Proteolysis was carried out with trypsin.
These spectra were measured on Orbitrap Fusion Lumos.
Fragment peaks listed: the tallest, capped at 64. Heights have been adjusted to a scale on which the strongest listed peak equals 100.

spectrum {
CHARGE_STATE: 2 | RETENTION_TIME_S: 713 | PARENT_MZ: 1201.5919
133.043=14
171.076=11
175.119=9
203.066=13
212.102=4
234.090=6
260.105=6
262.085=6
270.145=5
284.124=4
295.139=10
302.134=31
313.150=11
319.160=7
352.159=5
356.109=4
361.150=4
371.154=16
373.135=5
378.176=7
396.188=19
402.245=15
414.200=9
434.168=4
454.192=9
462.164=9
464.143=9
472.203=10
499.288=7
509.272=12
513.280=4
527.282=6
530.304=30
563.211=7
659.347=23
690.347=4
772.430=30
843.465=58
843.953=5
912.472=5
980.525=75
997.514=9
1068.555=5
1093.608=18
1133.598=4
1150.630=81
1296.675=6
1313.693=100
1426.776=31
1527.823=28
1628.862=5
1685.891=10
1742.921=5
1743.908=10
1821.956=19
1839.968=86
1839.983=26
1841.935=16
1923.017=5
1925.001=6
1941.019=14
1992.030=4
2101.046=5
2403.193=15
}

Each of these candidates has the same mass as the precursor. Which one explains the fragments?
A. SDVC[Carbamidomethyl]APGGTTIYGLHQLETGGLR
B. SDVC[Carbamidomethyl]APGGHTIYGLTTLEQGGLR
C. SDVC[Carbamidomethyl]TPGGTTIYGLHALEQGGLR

Choice C, SDVC[Carbamidomethyl]TPGGTTIYGLHALEQGGLR. For the b and y ions, the match counts are 7 for A, 10 for B and 22 for C.

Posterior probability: 0.99
Ion assignments:
* 133.04 = immonium C(cam)
* 175.12 = y1
* 203.07 = b2
* 212.10 = internal PGG
* 234.09 = internal C[Carbamidomethyl]T-28
* 260.11 = internal VC[Carbamidomethyl]
* 262.09 = internal C[Carbamidomethyl]T
* 284.12 = b3-18
* 302.13 = b3
* 313.15 = internal TPGG
* 361.15 = internal VC[Carbamidomethyl]T
* 402.25 = y4
* 414.20 = internal PGGTT
* 434.17 = a4
* 462.16 = b4
* 513.28 = y5-17
* 527.28 = internal PGGTTI
* 530.30 = y5
* 563.21 = b5
* 659.35 = y6
* 772.43 = y7
* 843.47 = y8
* 980.53 = y9
* 1093.61 = y10
* 1133.60 = y11-17
* 1150.63 = y11
* 1296.68 = y12-17
* 1313.69 = y12
* 1426.78 = y13
* 1527.82 = y14
* 1628.86 = y15
* 1685.89 = y16
* 1742.92 = y17
* 1821.96 = y18-18
* 1839.97 = y18
* 1923.02 = y19-18
* 1941.02 = y19
* 2101.05 = y20